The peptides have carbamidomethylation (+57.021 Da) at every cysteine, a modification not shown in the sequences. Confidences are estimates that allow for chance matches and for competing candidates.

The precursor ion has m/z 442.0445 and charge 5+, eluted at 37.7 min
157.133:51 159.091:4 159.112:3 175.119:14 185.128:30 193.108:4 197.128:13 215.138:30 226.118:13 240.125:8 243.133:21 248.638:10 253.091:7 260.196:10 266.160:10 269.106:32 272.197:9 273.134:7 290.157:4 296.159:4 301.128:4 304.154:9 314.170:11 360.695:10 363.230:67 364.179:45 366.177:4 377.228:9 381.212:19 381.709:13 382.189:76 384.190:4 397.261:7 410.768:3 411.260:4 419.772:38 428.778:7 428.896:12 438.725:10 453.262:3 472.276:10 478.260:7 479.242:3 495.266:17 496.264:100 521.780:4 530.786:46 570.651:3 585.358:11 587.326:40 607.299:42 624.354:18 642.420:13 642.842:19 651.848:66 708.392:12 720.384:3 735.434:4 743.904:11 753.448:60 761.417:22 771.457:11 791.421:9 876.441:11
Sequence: HMIPQLAIEIALDHKPSHR (0.99)
Modifications: none | Molecular formula: C98H160N30O26S | Theoretical neutral mass: 2205.1841 Da | Precursor error: +0.9 ppm | Matched intensity: 71% | Bond coverage: 15 of 18 | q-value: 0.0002 | Precursor neutral mass: 2205.186 Da
Assigned peaks:
496.264	y4+
382.189	b3+
651.848	y11++
157.133	internal LA-CO
530.786	y9++
364.179	b3-H2O+
607.299	b5+
587.326	y10++
269.106	b2+
215.138	internal IE-CO
185.128	internal LA
761.417	y6+
243.133	internal IE
381.212	y6++
642.842	y11-H2O++
624.354	y5+
495.266	y8++
175.119	y1+
226.118	internal PQ
708.392	y12++
876.441	y7+
314.170	internal AIE
743.904	y13++
248.638	y4++
360.695	b6++
266.160	internal HK
438.725	y7++
791.421	b7+
304.154	b5++
240.125	b4++
253.091	internal DH
521.780	y9-H2O++
366.177	internal LDH
296.159	internal AIE-H2O
479.242	b4+
720.384	b6+

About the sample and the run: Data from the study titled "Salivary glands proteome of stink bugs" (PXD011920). Recorded for this sample: material: salivary glands (mature females); extract: soluble protein, trypsin digest. Peptides were produced with trypsin as the protease. The instrument was Q Exactive Plus.